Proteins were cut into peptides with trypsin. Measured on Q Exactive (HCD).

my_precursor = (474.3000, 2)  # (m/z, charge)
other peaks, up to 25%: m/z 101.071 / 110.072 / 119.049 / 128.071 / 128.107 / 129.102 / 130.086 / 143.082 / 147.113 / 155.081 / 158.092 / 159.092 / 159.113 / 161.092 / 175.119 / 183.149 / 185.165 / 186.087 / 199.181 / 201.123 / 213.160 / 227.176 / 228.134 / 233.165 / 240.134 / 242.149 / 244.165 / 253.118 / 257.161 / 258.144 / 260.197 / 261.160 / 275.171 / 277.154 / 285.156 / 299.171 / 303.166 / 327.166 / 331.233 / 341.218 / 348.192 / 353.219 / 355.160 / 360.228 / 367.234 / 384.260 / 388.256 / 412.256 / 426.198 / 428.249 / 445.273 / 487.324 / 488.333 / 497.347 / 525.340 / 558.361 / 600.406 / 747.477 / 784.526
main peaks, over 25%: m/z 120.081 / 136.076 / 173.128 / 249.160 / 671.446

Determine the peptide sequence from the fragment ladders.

Precursor m/z 474.3000 at 2+ works out to 946.585 Da neutral mass.

Start at 19.018 (water plus a proton) and follow the y series from the C-terminus:
y1 147.113: +128.095 = K
y2 275.171: +128.058 = Q
y3 388.256: +113.085 = L/I
y4 487.324: +99.068 = V
y5 600.406: +113.082 = L/I
y6 747.477: +147.071 = F
Delta mass, final y ion to intact peptide (MH+): 200.12 = perhaps L/I + S, or T + V (order unknown)

With a proton (1.007) as the starting point, the b ladder from the N-terminus reads:
b2 201.123: +200.116 = perhaps L/I + S, or T + V (order unknown)
b3 348.192: +147.069 = F

These steps get as far as <gap 200.116>FLVLQK, leaving the gaps open. L is written for L/I.

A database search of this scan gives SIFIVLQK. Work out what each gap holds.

- SI: calculated 200.116, observed 200.116
The whole peptide comes to 946.585 Da, against 946.585 measured.

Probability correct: 0.99
Identified fragments:
  101.071 imm. Q
  120.081 imm. F
  129.102 y1-H2O
  130.086 y1-NH3
  147.113 y1
  173.128 a2
  201.123 b2
  244.165 y4 2+
  257.161 y2-H2O
  258.144 y2-NH3
  275.171 y2
  341.218 int(VLQ)
  348.192 b3
  360.228 int(FIV)
  388.256 y3
  487.324 y4
  600.406 y5
  747.477 y6